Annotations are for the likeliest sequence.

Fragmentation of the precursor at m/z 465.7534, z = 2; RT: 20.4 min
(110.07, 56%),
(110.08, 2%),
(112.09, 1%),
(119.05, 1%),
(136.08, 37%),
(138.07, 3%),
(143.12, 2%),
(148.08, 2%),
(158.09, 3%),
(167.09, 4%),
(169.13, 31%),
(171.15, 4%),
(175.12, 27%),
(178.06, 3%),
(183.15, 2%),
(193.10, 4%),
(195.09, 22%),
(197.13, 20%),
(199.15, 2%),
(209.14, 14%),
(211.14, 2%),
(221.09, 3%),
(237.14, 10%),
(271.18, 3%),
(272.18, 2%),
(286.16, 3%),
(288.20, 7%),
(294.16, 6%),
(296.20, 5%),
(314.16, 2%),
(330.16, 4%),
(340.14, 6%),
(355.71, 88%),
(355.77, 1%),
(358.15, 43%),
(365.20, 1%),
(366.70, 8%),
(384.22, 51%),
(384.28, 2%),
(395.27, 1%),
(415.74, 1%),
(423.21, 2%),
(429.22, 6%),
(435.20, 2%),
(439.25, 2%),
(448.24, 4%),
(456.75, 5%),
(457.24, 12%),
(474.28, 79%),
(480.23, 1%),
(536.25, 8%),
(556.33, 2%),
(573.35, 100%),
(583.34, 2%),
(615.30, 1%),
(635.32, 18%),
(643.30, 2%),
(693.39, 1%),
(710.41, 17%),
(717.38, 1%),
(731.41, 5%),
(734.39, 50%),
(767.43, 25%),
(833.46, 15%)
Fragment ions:
175.12	y1 +R
288.20	y2 +L
474.28	y3 +W
573.35	y4 +V
710.41	y5 +H
355.71	y5++
767.43	y6 +G
384.22	y6++
221.09	b2 +YG
358.15	b3 +H
643.30	b5 +VW
158.09	y1-NH3
271.18	y2-NH3
556.33	y4-NH3
693.39	y5-NH3
340.14	b3-H2O
193.10	a2
330.16	a3
456.75	p-H2O++
457.24	p-NH3++
167.09	internal GH-CO
195.09	internal GH
209.14	internal HV-CO
237.14	internal HV
286.16	internal VW
294.16	internal GHV
423.21	internal HVW
480.23	internal GHVW
110.07	imm(H)
112.09	imm(R-NH3)
136.08	imm(Y)
Matches:
  YGHVWLR (99%)
PTMs: none; Formula: C45H63N13O9; Precursor mass error: +5.4 ppm; Matched intensity: 75%; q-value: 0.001; Termini: one end was not made by the enzyme; Stretches of unproven order: none

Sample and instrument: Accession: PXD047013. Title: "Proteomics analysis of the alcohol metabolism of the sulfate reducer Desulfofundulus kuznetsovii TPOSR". This sample is of Desulfofundulus sp. TPOSR origin. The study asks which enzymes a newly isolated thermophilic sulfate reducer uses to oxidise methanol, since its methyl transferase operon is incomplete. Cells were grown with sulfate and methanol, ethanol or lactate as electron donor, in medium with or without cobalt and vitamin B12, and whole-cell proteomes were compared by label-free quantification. Conditions of this sample: strain: TPOSR (DSM 110707); genome: GCF_011393055.1; material: cells; treatment: lactate (20 mM) as electron donor; time: mid-exponential phase. Digestion of the proteins employed trypsin. For these measurements the instrument was Orbitrap Exploris 480 and fragmentation was done by HCD.